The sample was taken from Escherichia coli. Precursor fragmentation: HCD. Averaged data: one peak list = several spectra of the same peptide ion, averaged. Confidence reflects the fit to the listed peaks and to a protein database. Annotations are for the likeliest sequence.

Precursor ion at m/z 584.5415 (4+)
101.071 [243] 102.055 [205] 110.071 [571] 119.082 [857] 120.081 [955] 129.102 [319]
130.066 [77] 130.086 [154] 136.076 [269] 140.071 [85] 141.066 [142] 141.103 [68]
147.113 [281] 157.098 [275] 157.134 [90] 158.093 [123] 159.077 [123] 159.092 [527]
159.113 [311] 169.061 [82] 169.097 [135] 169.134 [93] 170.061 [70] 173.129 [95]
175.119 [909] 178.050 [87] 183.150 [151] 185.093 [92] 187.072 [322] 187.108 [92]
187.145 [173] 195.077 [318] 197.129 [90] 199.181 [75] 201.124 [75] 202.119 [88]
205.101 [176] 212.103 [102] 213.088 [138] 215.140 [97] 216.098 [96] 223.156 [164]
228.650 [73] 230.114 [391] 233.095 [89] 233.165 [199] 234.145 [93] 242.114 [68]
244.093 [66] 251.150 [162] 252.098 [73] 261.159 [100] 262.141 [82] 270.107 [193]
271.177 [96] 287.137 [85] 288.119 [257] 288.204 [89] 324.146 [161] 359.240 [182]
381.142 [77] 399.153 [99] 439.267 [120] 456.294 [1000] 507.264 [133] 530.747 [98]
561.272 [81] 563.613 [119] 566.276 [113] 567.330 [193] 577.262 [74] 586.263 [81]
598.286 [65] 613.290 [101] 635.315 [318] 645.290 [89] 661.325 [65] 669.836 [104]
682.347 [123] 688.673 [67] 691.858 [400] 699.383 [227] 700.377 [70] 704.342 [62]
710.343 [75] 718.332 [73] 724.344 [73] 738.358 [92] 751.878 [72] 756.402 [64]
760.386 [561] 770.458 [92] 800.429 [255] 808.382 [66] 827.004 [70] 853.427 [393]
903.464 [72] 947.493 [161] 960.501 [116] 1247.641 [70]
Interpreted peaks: y1 +R (175.119), y2 +L (288.204), y3 +A (359.240), y4 +P (456.294), y4 2+ (228.650), y6 +NE (699.383), y7 +T (800.429), y8 +F (947.493), y11 +SNV (1247.641), b2 +TQ (230.114), b3 +G (287.137), y1-NH3 (158.093), y2-NH3 (271.177), y4-NH3 (439.267), y5-H2O (567.330), y6-NH3 (682.347), b2-H2O (212.103), b2-NH3 (213.088), b3-NH3 (270.107), a2 (202.119), immonium Q (101.071), immonium E (102.055), immonium H (110.071), immonium F (120.081), immonium W (159.092), y6 isotope (700.377)
Top candidate: TQGETLWHISNVFTNEPALR plus a sodium ion in place of a proton (+21.982 Da), site not determined [0.99]
Protein's organism: Escherichia coli